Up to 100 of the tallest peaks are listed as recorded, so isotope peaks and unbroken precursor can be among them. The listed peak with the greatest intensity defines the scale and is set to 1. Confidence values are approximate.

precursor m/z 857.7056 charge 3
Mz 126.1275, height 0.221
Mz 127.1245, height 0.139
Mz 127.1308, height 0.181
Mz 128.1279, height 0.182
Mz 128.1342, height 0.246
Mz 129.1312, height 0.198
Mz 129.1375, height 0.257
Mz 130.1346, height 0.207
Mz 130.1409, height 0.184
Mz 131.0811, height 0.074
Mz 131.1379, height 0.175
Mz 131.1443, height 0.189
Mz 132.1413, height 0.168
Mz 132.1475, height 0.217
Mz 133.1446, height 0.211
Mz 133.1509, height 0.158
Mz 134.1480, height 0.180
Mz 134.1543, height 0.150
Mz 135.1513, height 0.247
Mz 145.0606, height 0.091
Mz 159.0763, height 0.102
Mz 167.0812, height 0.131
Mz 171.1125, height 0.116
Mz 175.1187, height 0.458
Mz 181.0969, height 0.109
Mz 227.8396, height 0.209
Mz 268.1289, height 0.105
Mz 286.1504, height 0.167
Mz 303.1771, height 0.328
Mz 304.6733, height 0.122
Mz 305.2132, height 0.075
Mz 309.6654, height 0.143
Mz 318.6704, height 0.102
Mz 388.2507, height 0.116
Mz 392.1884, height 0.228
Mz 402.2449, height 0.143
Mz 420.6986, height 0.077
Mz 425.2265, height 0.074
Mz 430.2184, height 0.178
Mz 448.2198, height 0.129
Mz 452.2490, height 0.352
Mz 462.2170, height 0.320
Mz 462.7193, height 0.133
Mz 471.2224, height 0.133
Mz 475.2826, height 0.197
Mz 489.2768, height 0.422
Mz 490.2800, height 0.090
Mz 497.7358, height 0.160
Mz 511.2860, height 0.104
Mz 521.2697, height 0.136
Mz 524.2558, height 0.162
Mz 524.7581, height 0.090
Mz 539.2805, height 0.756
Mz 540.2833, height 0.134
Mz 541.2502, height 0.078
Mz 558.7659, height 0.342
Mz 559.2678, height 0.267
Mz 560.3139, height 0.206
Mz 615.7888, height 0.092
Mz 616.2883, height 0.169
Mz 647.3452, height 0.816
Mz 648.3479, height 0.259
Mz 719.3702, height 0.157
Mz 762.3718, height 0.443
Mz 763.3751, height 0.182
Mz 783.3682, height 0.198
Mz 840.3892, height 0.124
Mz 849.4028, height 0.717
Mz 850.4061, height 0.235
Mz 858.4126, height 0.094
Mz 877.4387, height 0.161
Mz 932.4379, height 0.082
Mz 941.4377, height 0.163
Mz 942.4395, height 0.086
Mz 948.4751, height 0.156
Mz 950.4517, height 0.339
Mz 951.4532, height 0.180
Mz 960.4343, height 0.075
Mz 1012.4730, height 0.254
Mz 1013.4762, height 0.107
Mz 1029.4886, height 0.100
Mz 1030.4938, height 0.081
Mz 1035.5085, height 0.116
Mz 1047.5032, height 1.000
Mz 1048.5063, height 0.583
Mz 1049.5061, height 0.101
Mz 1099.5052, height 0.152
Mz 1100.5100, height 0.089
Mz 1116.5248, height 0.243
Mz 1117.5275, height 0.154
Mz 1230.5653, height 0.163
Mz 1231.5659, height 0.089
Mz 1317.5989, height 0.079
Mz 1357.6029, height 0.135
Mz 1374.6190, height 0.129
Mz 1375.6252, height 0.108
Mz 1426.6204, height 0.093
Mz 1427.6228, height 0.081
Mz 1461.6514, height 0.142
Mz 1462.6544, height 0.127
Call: [+304.2071]-M[+15.9949]SPM[+15.9949]GTASGSNS[+79.9663]PTSDSASVQR [near certain]
Modifications: a TMTpro tag on the N-terminus, oxidation on M1, oxidation on M4 and phosphorylation on S12; Chemical formula: C91[13C]7H165N28[15N]2O44PS2; Error: -0.0 ppm; Backbone bonds with an ion: 18 of 21; Protein match: AN1-type zinc finger protein 5 (ZFAND5, O76080); Residues: 47-68; Species: Homo sapiens; Neutral mass: 2570.095 Da; Residues the ladder does not order: P3-M4, G9-N11
Explained peaks:
126.1275: tag reporter
127.1245: tag reporter
127.1308: tag reporter
128.1279: tag reporter
128.1342: tag reporter
129.1312: tag reporter
129.1375: tag reporter
130.1346: tag reporter
130.1409: tag reporter
131.0811: internal GT-28
131.1379: tag reporter
131.1443: tag reporter
132.1413: tag reporter
132.1475: tag reporter
133.1446: tag reporter
133.1509: tag reporter
134.1480: tag reporter
134.1543: tag reporter
135.1513: tag reporter
145.0606: internal SG
159.0763: internal GT
175.1187: y1
286.1504: y2-17
303.1771: y2
305.2132: intact tag
402.2449: y3
452.2490: b1
475.2826: b2-64
489.2768: y4
490.2800: y4 iso1
511.2860: a2
521.2697: b2-18
524.2558: y10^2+
524.7581: y10^2+ iso1
539.2805: b2
540.2833: b2 iso1
558.7659: y11-98^2+
559.2678: y11-98^2+ iso1
560.3139: y5
615.7888: y12-98^2+
647.3452: y6
648.3479: y6 iso1
719.3702: b4-64
762.3718: y7
763.3751: y7 iso1
783.3682: b4
840.3892: b5
849.4028: y8
850.4061: y8 iso1
877.4387: b6-64
932.4379: y9-18
941.4377: b6
942.4395: b6 iso1
948.4751: b7-64
950.4517: y9
951.4532: y9 iso1
1012.4730: b7
1013.4762: b7 iso1
1029.4886: y10-18
1030.4938: y10-18 iso1
1035.5085: b8-64
1047.5032: y10
1048.5063: y10 iso1
1049.5061: y10 iso2
1099.5052: b8
1100.5100: b8 iso1
1116.5248: y11-98
1117.5275: y11-98 iso1
1230.5653: y12-98
1231.5659: y12-98 iso1
1317.5989: y13-98
1357.6029: b11
1374.6190: y14-98
1375.6252: y14-98 iso1
1426.6204: b12-98
1427.6228: b12-98 iso1
1461.6514: y15-98
1462.6544: y15-98 iso1

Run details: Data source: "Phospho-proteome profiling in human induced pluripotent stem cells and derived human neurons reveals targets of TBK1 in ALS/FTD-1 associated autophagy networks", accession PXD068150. The sample analysed here came from Homo sapiens. The sample: method: TMTpro 18-plex, Orbitrap HCD MS2. Proteins were cut into peptides with trypsin. These are HCD spectra.